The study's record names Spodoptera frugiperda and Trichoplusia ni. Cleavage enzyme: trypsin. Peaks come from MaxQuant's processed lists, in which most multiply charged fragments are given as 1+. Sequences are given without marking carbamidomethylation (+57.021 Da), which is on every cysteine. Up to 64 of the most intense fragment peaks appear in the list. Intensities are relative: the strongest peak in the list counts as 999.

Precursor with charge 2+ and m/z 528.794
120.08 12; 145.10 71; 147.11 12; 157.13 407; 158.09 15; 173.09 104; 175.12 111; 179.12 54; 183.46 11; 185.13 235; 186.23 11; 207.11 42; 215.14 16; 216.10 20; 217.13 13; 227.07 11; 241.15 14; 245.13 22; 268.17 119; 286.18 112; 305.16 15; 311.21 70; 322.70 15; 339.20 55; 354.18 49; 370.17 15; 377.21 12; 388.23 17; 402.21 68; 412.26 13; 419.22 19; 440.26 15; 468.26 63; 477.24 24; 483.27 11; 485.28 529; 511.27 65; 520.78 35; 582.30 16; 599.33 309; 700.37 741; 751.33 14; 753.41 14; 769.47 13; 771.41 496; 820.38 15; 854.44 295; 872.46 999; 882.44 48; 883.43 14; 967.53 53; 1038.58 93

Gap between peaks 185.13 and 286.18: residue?
Observed 101.05, residue mass 101.05, matched to threonine (T).

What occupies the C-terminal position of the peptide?
Arginine, i.e. R.

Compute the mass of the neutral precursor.
1055.573 Da [(m/z − 1.00728) × 2].

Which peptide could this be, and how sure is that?
ALTATNPNVR (prob. 99%)

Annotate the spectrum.
- 145.10: TA-CO internal
- 157.13: a2
- 158.09: y1-NH3
- 173.09: TA internal
- 175.12: y1
- 185.13: b2
- 215.14: LT internal
- 216.10: TN internal
- 268.17: b3-H2O
- 286.18: b3
- 339.20: b4-H2O
- 377.21: y7-H2O++
- 388.23: y3
- 468.26: y4-NH3
- 485.28: y4
- 582.30: y5-NH3
- 599.33: y5
- 700.37: y6
- 771.41: y7
- 854.44: y8-H2O
- 872.46: y8
- 967.53: y9-H2O